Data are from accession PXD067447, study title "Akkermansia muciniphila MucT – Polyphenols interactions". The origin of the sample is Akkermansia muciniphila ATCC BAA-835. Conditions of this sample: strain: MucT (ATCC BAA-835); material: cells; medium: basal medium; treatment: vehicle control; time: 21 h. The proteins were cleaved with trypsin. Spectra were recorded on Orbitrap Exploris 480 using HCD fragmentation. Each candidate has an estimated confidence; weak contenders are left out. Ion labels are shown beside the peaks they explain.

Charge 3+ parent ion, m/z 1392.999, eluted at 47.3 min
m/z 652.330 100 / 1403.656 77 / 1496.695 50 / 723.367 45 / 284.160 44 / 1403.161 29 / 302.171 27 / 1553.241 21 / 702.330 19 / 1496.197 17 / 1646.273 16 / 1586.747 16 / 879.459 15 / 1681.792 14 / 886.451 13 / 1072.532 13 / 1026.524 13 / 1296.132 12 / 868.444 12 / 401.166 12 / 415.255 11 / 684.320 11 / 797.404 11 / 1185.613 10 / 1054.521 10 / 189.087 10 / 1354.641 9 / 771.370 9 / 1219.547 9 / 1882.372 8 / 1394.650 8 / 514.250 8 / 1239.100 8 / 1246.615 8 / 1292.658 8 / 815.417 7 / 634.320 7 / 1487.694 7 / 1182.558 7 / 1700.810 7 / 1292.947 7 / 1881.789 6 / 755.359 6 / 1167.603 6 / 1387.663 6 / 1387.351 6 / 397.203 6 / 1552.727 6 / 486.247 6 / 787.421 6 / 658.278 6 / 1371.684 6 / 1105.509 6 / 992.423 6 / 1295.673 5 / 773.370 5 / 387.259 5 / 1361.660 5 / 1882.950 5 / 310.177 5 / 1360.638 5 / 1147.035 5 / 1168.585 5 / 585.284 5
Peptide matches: no confident match
Observed mass: 4175.975 Da